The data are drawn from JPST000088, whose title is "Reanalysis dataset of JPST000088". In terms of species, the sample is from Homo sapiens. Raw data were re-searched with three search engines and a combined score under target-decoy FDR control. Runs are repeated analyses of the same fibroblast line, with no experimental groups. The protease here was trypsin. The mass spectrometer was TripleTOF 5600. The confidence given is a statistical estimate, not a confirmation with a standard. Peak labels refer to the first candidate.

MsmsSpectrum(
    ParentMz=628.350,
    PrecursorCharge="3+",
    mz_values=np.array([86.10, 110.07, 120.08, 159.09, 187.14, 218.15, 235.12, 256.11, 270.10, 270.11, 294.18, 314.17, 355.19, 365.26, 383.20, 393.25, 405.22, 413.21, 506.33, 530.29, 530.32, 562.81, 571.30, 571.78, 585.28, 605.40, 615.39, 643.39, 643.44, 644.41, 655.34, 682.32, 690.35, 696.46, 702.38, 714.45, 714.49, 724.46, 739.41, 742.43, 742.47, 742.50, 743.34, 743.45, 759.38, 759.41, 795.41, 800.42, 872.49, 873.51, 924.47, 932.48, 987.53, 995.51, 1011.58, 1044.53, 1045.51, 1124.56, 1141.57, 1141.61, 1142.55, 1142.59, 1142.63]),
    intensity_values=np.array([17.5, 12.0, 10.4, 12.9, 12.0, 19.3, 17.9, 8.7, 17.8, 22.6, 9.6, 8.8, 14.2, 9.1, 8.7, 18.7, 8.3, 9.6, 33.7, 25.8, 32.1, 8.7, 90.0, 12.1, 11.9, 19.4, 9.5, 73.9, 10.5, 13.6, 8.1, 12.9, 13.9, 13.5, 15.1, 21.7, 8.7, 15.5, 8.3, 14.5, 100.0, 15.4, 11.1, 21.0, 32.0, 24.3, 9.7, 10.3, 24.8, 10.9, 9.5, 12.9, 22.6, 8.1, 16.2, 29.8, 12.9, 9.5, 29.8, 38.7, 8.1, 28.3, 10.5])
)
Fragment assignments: {"y(2) +AK": 218.15, "y(6)": 702.38, "y(7) +G": 759.41, "y(8) +L": 872.49, "y(9) +D": 987.53, "y(10) +G": 1044.53, "y(11) +P": 1141.57, "y(11)++": 571.30, "y(17)++": 873.51, "b(2) +HP": 235.12, "b(5) +PVV": 530.32, "b(6) +L": 643.39, "b(7) +V": 742.47, "b(10) +PGD": 1011.58, "y(11)-NH3": 1124.56, "b(3)-H2O": 314.17, "b(7)-H2O": 724.46, "internal PGD": 270.11, "internal PPV": 294.18, "internal PPVV": 393.25, "internal PPVVL": 506.33, "imm(L/I)": 86.10, "imm(H)": 110.07}
Match: HPPVVLVPGDLGNQLEAK
Match confidence: 0.99
Next best: none in contention
PTMs: none; Theoretical neutral mass: 1882.0312 Da; Backbone bonds with an ion: 11 of 17; Source protein: Lysosomal phospholipase A and acyltransferase (PLA2G15, Q8NCC3); Neutral mass: 1882.028 Da